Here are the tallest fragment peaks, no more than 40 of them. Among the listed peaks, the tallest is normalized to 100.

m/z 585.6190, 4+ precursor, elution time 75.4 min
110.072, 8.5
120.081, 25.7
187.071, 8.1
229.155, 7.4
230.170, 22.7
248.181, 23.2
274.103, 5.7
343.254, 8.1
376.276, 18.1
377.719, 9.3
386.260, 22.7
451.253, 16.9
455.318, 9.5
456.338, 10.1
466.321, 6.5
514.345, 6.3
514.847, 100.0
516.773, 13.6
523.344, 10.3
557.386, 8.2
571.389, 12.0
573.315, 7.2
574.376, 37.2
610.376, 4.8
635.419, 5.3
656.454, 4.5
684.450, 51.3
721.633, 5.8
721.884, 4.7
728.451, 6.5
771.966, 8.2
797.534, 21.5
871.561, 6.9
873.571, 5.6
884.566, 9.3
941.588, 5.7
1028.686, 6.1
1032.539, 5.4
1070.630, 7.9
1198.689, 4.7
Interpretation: [+229.1629]-LLEVLSGEQLPK[+229.1629]PTK[+229.1629]
Assignment confidence: firm
PTMs: a TMT 6/10/11-plex tag on the N-terminus, a TMT 6/10/11-plex tag on K12 and a TMT 6/10/11-plex tag on K15
Calculated monoisotopic mass: 2338.4444 Da
Error: +1.1 ppm
Matched intensity: 67%
Backbone bonds with an ion: 12 of 14
Observed mass: 2338.447 Da
Identified fragments:
187.071  int GE
230.170  whole tag
274.103  int SGE
343.254  b1
376.276  y1
455.318  int PK[+229.1629]
456.338  b2
466.321  y4^2+
514.847  y5^2+
557.386  a3
571.389  y6^2+
574.376  y3
635.419  y7^2+
656.454  a4
684.450  b4
728.451  y9^2+
771.966  y10^2+
797.534  b5
884.566  b6
941.588  b7
1028.686  y5
1070.630  b8
1198.689  b9

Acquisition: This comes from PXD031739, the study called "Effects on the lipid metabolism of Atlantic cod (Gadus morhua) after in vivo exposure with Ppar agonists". The sample material stems from Gadus morhua. Recorded for this sample: material: liver. Digestion enzyme: trypsin. Instrument and fragmentation method: Q Exactive, HCD.